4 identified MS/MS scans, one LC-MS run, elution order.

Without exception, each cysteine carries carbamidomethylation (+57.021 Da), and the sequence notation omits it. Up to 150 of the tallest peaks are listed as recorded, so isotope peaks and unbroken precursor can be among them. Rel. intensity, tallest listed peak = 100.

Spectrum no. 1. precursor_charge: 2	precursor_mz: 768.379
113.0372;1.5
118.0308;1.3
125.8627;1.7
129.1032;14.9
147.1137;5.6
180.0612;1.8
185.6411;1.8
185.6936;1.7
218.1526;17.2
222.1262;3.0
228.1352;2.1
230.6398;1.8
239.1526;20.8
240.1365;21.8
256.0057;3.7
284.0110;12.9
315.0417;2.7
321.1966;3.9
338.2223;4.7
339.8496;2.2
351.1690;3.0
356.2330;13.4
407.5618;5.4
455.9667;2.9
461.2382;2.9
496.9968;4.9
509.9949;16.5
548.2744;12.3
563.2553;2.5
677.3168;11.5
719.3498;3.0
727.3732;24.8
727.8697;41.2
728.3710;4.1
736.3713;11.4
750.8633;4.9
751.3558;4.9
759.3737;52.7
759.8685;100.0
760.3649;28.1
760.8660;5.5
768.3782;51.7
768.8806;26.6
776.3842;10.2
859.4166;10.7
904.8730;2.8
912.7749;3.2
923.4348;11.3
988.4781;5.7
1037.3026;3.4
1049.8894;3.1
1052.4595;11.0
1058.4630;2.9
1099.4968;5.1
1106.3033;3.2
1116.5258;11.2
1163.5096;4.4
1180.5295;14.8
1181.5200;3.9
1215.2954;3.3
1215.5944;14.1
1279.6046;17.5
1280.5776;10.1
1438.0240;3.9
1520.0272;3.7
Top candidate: QKVQEM[Oxidation]VESNEAK
ID confidence: very high, 99%
Runners-up: none
Fragment assignments: 147.1137 = y1, 218.1526 = y2, 461.2382 = y4, 548.2744 = y5, 677.3168 = y6, 776.3842 = y7, 923.4348 = y8, 1052.4595 = y9, 1180.5295 = y10, 1279.6046 = y11, 356.2330 = b3, 988.4781 = b8, 129.1032 = y1-H2O, 1116.5258 = y10-CH4SO, 1163.5096 = y10-NH3, 1215.5944 = y11-CH4SO, 239.1526 = b2-H2O, 240.1365 = b2-NH3, 338.2223 = b3-H2O, 759.3737 = precursor-H2O++, 759.8685 = precursor-NH3++, 768.3782 = precursor++, 228.1352 = int(VQ), 760.3649 = precursor-NH3++ isotope, 760.8660 = precursor-NH3++ 2nd isotope, 768.8806 = precursor++ isotope

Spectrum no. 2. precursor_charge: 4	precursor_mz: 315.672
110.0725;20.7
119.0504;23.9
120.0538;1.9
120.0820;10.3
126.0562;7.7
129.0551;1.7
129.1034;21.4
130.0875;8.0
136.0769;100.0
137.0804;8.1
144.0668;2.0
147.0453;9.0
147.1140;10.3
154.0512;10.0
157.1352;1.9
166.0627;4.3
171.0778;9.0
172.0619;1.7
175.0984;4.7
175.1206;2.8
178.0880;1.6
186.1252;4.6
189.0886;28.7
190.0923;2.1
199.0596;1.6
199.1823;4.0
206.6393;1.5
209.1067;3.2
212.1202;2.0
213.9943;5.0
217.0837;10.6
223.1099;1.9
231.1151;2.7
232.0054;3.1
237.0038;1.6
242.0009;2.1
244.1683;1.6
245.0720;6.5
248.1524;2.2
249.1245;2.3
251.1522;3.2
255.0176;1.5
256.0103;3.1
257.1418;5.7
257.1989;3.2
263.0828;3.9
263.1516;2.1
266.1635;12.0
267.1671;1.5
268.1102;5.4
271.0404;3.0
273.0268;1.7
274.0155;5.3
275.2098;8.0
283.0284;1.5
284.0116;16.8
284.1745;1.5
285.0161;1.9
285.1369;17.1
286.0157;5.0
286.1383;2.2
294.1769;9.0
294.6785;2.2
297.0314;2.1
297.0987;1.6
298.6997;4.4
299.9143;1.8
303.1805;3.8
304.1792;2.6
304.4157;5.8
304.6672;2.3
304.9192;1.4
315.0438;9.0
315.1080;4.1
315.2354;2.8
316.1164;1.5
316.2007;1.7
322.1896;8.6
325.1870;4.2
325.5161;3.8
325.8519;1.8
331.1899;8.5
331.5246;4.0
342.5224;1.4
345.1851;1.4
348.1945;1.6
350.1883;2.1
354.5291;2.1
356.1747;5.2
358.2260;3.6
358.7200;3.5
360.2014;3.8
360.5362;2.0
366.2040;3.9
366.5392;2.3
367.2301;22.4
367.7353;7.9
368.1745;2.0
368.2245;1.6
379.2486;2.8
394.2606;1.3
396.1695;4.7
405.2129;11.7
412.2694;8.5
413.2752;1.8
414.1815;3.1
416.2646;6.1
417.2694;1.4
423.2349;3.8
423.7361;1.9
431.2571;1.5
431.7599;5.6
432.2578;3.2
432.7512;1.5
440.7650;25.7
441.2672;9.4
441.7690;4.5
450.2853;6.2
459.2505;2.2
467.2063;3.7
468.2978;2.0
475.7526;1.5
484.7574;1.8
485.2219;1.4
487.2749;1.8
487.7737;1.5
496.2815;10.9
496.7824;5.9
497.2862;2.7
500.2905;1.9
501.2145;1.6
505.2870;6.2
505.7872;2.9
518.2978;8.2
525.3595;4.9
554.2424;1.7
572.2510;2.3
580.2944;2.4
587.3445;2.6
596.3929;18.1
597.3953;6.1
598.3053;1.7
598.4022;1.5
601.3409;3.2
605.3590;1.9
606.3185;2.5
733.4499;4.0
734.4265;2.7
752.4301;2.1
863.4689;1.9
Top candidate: YSEFHALHKK
ID confidence: very high, 99%
Runners-up: none
Fragment assignments: 147.1140 = y1, 275.2098 = y2, 412.2694 = y3, 206.6393 = y3++, 525.3595 = y4, 596.3929 = y5, 298.6997 = y5++, 733.4499 = y6, 367.2301 = y6++, 440.7650 = y7++, 294.1769 = y7+++, 505.2870 = y8++, 366.2040 = y9+++, 129.1034 = y1-H2O, 130.0875 = y1-NH3, 257.1989 = y2-H2O, 394.2606 = y3-H2O, 358.7200 = y6-NH3++, 496.2815 = y8-H2O++, 223.1099 = a2, 189.0886 = int(SE-CO), 209.1067 = int(HA), 217.0837 = int(SE), 251.1522 = int(LH), 257.1418 = int(FH-CO), 266.1635 = int(HK), 285.1369 = int(FH), 322.1896 = int(HAL), 356.1747 = int(FHA), 379.2486 = int(LHK), 396.1695 = int(EFH-H2O), 414.1815 = int(EFH), 450.2853 = int(ALHK), 459.2505 = int(HALH), 485.2219 = int(EFHA), 501.2145 = int(SEFH), 110.0725 = immonium H, 120.0820 = immonium F, 136.0769 = immonium Y, 137.0804 = immonium Y isotope, 190.0923 = int(SE-CO) isotope, 267.1671 = int(HK) isotope, 286.1383 = int(FH) isotope, 366.5392 = y9+++ isotope, 367.7353 = y6++ isotope, 413.2752 = y3 isotope, 441.2672 = y7++ isotope, 441.7690 = y7++ 2nd isotope, 496.7824 = y8-H2O++ isotope, 497.2862 = y8-H2O++ 2nd isotope, 505.7872 = y8++ isotope, 597.3953 = y5 isotope, 598.4022 = y5 2nd isotope

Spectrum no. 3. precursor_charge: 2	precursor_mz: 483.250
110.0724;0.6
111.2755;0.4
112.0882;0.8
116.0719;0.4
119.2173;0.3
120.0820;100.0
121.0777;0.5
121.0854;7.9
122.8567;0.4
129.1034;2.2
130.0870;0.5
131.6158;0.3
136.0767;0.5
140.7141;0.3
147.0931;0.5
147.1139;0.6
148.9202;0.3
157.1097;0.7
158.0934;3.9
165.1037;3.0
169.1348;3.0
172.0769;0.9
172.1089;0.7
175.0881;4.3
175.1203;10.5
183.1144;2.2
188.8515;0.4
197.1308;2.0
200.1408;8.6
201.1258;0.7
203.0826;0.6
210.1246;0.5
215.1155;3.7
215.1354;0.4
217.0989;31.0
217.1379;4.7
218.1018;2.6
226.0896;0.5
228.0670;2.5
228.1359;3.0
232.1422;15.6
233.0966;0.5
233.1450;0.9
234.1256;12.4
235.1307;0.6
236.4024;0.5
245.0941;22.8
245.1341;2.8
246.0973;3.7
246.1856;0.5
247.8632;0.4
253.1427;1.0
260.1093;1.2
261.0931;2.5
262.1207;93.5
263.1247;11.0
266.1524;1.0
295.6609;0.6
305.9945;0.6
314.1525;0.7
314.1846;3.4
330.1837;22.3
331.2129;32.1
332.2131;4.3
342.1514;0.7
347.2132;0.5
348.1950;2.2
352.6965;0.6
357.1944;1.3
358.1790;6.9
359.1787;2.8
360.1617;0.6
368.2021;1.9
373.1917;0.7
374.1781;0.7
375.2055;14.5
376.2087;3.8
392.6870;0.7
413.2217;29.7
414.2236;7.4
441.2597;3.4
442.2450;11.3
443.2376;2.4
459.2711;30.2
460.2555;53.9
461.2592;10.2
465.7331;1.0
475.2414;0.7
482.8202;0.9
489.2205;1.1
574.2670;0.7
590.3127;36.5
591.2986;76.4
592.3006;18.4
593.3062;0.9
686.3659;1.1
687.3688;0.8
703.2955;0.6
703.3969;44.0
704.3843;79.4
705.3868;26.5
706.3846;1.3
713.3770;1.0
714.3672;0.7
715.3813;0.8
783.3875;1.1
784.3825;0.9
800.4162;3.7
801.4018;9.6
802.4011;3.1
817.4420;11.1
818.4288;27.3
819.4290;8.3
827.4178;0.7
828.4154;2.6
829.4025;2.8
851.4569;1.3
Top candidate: FNLMQ[Deamidated]VGR
ID confidence: very high, 98%
Runners-up: none
Fragment assignments: 175.1203 = y1, 232.1422 = y2, 331.2129 = y3, 460.2555 = y4, 591.2986 = y5, 704.3843 = y6, 352.6965 = y6++, 818.4288 = y7, 262.1207 = b2, 375.2055 = b3, 157.1097 = y1-H2O, 158.0934 = y1-NH3, 215.1155 = y2-NH3, 314.1846 = y3-NH3, 442.2450 = y4-H2O, 574.2670 = y5-NH3, 801.4018 = y7-NH3, 245.0941 = b2-NH3, 357.1944 = b3-H2O, 358.1790 = b3-NH3, 489.2205 = b4-NH3, 234.1256 = a2, 347.2132 = a3, 200.1408 = int(NL-CO), 217.1379 = int(LM-CO), 228.1359 = int(NL), 233.0966 = int(MQ[Deamidated]-CO), 245.1341 = int(LM), 261.0931 = int(MQ[Deamidated]), 359.1787 = int(NLM), 360.1617 = int(MQ[Deamidated]V), 374.1781 = int(LMQ[Deamidated]), 112.0882 = immonium R-NH3, 120.0820 = immonium F, 121.0854 = immonium F isotope, 233.1450 = y2 isotope, 235.1307 = a2 isotope, 246.0973 = b2-NH3 isotope, 263.1247 = b2 isotope, 332.2131 = y3 isotope, 376.2087 = b3 isotope, 461.2592 = y4 isotope, 592.3006 = y5 isotope, 593.3062 = y5 2nd isotope, 705.3868 = y6 isotope, 706.3846 = y6 2nd isotope, 802.4011 = y7-NH3 isotope, 819.4290 = y7 isotope

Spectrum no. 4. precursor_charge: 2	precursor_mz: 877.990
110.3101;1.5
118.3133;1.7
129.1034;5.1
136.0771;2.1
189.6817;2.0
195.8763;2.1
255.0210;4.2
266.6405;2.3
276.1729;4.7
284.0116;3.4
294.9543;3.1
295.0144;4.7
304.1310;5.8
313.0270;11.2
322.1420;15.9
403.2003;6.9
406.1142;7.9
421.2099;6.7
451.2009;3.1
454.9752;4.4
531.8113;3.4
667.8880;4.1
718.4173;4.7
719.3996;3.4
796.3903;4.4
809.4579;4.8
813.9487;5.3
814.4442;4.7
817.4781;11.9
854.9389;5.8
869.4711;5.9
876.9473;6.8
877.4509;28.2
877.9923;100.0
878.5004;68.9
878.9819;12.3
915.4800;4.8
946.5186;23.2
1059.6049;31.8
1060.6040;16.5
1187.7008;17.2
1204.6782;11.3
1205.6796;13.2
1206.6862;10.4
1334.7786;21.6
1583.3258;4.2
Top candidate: GYTVFKIEVLMNGRK
ID confidence: high, 90%
Runners-up: none
Fragment assignments: 817.4781 = y7, 946.5186 = y8, 1059.6049 = y9, 1187.7008 = y10, 1334.7786 = y11, 667.8880 = y11++, 322.1420 = b3, 421.2099 = b4, 809.4579 = b7, 129.1034 = y1-H2O, 304.1310 = b3-H2O, 403.2003 = b4-H2O, 869.4711 = precursor-NH3++, 877.9923 = precursor++, 276.1729 = int(FK), 136.0771 = immonium Y, 878.5004 = precursor++ isotope, 1060.6040 = y9 isotope

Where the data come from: The sample analysed here came from Homo sapiens. The enzyme used for digestion was trypsin. Ions fragmented via HCD.